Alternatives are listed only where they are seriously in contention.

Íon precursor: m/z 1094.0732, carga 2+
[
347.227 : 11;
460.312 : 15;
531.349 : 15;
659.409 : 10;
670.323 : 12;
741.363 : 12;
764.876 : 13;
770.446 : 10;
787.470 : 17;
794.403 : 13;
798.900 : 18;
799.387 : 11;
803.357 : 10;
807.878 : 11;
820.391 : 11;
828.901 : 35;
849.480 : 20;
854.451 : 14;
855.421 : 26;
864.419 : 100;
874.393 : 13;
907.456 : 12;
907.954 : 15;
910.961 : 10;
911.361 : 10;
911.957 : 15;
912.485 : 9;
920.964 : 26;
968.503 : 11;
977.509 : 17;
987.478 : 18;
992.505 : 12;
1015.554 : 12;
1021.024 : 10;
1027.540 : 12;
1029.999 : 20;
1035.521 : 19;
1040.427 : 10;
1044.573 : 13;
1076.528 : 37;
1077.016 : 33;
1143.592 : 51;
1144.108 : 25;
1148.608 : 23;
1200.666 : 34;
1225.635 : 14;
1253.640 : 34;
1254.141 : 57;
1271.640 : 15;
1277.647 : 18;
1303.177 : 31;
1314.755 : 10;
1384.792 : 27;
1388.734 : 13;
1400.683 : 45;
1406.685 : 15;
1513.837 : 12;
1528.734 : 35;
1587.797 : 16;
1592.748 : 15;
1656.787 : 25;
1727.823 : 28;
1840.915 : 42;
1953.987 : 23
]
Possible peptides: {"MTQEALEAIRQEQQALLSK": 0.99}
Elemental formula: C92H159N27O32S
Calculated mass: 2186.1365 Da
Precursor error: -2.1 ppm
Explained intensity: 60%
Cleavages seen: 14 of 18
Measured neutral mass: 2186.132 Da
Order not fixed by the main ion series: M1-E4, A5-L6
What each peak is: 864.419: b15++, 1143.592: b10+, 1400.683: b12+, 1840.915: b16+, 828.901: b14++, 1528.734: b13+, 1200.666: y10+, 1253.640: b11-H2O+, 1727.823: b15+, 1384.792: y12+, 855.421: b15-H2O++, 920.964: b16++, 1656.787: b14+, 1953.987: b17+, 849.480: y15++, 987.478: b9+, 977.509: b17++, 787.470: y7+, 531.349: y5+, 1271.640: b11+, 460.312: y4+, 911.957: b16-H2O++, 1044.573: y9+, 874.393: b8+, 764.876: b13++, 1513.837: y13+, 1027.540: y9-NH3+, 968.503: b17-H2O++, 820.391: b14-NH3++, 347.227: y3+, 1021.024: b18++, 803.357: b7+, 770.446: y7-NH3+, 659.409: y6+

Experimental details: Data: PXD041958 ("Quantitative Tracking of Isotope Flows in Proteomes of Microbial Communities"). The sample: organism: acid mine drainage microbial community; material: biofilm; time: time point 0; setting: laboratory bioreactor, 40 °C, aerobic. Digestion: trypsin. Fragmentation by CID; spectra measured on LTQ Orbitrap Velos.